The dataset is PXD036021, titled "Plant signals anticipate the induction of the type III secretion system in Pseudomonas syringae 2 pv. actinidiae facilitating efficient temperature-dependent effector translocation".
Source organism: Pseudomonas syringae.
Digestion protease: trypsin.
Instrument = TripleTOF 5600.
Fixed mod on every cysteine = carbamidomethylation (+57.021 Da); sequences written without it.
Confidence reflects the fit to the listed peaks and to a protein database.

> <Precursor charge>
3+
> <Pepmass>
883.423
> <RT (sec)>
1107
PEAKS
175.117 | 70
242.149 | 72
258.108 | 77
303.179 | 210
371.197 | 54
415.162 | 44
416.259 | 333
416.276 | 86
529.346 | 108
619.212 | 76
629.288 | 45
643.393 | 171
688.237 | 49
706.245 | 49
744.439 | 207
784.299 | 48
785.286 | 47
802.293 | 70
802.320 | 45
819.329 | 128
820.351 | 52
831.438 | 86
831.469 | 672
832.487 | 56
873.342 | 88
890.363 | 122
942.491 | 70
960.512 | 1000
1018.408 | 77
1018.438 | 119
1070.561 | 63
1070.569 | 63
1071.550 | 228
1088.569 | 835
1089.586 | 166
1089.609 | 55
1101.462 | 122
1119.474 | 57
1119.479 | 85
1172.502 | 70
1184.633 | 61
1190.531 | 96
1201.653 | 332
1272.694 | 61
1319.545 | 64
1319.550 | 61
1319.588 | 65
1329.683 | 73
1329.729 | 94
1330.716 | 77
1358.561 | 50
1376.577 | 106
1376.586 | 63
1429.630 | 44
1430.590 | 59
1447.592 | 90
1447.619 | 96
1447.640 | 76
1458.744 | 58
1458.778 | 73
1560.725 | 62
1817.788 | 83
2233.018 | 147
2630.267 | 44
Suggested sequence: NANDGM[Oxidation]SIAQTAEGALQESTNILQR (confidence 50%) or NANDGM[Oxidation]SLAQTAEGALQESTNILQR (confidence 50%)
Leucine and isoleucine cannot be told apart here.
Annotated peaks for the leading candidate: 960.512 y8; 1088.569 y9; 831.469 y7; 416.259 y3; 1201.653 y10; 1071.550 y9-17; 303.179 y2; 744.439 y6; 643.393 y5; 2233.018 b22; 819.329 b8; 890.363 b9; 1101.462 b11-18; 1018.438 b10; 529.346 y4; 1376.577 b14; 1447.619 b15; 1190.531 b12; 1329.729 y12; 873.342 b9-17; 1817.788 b18; 258.108 int(QE); 619.212 b6; 242.149 int(LQ); 802.293 b8-17; 1172.502 b12-18; 175.117 y1; 942.491 y8-18; 1070.561 y9-18; 1560.725 b16; 1184.633 y10-17; 1319.550 b13; 1272.694 y11; 1430.590 b15-17; 1458.744 y13; 1119.474 b11; 1358.561 b14-18; 688.237 b7-18; 706.245 b7; 415.162 b4; 1429.630 b15-18